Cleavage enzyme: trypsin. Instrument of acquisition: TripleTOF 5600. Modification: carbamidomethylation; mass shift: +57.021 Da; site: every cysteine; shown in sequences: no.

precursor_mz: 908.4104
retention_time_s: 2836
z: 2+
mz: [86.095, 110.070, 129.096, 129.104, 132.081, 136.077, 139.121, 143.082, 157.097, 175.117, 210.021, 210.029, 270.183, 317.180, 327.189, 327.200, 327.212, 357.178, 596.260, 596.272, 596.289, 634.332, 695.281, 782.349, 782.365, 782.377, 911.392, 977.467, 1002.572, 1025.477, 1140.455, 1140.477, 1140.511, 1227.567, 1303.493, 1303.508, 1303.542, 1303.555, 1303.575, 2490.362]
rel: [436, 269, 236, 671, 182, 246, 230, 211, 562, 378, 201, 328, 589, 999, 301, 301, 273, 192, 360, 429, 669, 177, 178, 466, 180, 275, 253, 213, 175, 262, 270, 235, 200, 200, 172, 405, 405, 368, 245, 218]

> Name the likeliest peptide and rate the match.
[Carbamyl]-ILGWYDNEWGYSNR
How sure: 90%
Other contenders: none

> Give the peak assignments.
86.095 (Imm-L/I), 129.104 (a1), 136.077 (Imm-Y), 157.097 (b1), 175.117 (y1), 270.183 (b2), 327.200 (b3), 596.272 (y5), 782.365 (y6), 911.392 (y7), 1140.477 (y9), 1303.542 (y10)